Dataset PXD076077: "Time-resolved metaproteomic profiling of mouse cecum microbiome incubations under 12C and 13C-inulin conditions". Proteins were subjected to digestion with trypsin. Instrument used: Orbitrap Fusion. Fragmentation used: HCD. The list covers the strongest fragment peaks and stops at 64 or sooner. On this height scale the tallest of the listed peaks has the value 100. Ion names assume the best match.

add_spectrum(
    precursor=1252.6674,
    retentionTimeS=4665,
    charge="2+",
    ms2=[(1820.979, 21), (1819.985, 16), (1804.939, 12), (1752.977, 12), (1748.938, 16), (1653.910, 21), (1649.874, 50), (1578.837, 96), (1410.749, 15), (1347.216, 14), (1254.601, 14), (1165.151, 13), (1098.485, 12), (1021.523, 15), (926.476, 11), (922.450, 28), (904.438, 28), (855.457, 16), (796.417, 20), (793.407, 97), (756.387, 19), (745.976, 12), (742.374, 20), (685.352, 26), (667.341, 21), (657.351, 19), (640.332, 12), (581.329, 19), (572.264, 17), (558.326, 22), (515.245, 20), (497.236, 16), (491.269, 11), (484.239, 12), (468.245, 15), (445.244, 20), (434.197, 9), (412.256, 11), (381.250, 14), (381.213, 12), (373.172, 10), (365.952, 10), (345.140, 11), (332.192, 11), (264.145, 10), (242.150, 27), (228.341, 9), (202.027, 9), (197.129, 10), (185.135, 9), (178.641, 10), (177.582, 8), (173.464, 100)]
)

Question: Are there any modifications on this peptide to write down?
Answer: No, none.

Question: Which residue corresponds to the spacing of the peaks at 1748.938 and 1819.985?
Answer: Taking the difference yields 71.047, in agreement with alanine (A), residue mass 71.037.

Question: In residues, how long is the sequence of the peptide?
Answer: The peptide is 25 residues long.

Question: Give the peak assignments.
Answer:
| m/z | ion |
|---|---|
| 381.213 | y3 |
| 468.245 | y4 |
| 581.329 | y5 |
| 793.407 | y7 |
| 922.450 | y8 |
| 1021.523 | y9 |
| 1410.749 | y12 |
| 1578.837 | y14 |
| 1649.874 | y15 |
| 1748.938 | y16 |
| 1819.985 | y17 |
| 242.150 | b3 |
| 515.245 | b6 |
| 572.264 | b7 |
| 685.352 | b8 |
| 756.387 | b9 |
| 855.457 | b10 |
| 904.438 | y8-18 |
| 497.236 | b6-18 |
| 667.341 | b8-18 |
| 657.351 | a8 |
| 345.140 | AASD internal |
| 373.172 | SDGI internal |
| 445.244 | PAYL internal |
| 558.326 | PAYLL internal |
| 1820.979 | y17 M+1 |

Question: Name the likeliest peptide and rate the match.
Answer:
  GIAASDGIAVAPAYLLVEPDLSFSK (confidence 99%)

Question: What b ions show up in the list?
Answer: b3, b6, b7, b8, b9 and b10.

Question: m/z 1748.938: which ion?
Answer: m/z 1748.938 is assigned as y16, that is, the last 16 residues (VAPAYLLVEPDLSFSK), charge 1+.

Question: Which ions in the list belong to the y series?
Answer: y3, y4, y5, y7, y8, y9, y12, y14, y15, y16 and y17.

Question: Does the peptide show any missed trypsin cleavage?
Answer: No.